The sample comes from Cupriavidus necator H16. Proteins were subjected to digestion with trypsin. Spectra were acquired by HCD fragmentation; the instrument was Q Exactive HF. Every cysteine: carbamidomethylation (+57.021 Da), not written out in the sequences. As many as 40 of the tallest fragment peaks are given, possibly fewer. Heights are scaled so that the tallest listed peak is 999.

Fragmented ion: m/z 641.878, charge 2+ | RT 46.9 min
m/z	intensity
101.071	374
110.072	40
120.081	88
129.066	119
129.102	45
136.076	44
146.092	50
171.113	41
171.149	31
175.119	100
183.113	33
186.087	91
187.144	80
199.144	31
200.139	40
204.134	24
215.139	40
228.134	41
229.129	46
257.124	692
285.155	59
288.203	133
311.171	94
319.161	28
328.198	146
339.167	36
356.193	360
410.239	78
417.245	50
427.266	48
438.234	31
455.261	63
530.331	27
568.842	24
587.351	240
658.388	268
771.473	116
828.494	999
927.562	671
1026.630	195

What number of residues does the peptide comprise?
13 amino acid residues.

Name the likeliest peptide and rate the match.
- AGQVVGLAGIEIR - 0.99

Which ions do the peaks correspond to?
101.071	a2
129.066	b2
171.113	int(GL)
171.149	int(VV-CO)
175.119	y1
186.087	int(GQ)
199.144	int(VV)
200.139	int(QV-CO)
228.134	int(QV)
229.129	a3
257.124	b3
285.155	int(GQV)
288.203	y2
328.198	a4
339.167	b4-NH3
356.193	b4
417.245	y3
427.266	a5
438.234	b5-NH3
455.261	b5
530.331	y4
568.842	y11-H2O^2+
587.351	y5
658.388	y6
771.473	y7
828.494	y8
927.562	y9
1026.630	y10

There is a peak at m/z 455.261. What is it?
That's b5 at m/z 455.261, in other words the first 5 residues (AGQVV), charge 1+.

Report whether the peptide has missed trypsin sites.
None present.